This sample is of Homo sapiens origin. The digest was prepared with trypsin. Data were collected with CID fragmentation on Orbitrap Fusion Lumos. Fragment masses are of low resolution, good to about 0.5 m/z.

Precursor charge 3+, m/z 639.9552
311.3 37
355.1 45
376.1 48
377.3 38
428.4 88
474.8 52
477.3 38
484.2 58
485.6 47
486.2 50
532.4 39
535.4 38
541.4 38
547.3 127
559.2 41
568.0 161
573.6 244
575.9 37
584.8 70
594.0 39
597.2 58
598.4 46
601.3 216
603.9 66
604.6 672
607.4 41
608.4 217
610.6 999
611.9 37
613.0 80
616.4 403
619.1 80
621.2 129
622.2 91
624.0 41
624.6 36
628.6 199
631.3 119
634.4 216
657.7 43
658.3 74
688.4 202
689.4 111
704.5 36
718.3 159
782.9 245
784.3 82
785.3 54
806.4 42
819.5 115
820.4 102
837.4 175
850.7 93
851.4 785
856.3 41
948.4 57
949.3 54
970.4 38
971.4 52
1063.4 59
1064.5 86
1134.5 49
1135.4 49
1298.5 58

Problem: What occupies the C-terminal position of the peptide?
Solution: A = alanine.

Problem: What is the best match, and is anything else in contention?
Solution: {"[+229.1629]-LESEMEDAYHEHQA": "99%"}

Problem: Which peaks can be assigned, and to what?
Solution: 610.6 (b13+++); 634.4 (precursor-H2O+++); 688.4 (b4+); 837.4 (y7-H2O+); 568.0 (b8++); 621.2 (y5+); 819.5 (b5+); 689.4 (b4+ iso1); 850.7 (b12++); 428.4 (y7++); 784.3 (y6+); 1063.4 (b7+); 484.2 (y4+); 948.4 (b6+); 785.3 (y6+ iso1); 1134.5 (b8+); 355.1 (y3+); 559.2 (b3+); 532.4 (b7++); 970.4 (y8+); 311.3 (y5++)

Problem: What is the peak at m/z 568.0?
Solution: The ion observed at m/z 568.0 is b8++. It represents the first 8 residues (LESEMEDA), charge 2+.

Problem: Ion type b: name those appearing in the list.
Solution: b3, b4, b5, b6, b7, b8, b12 and b13.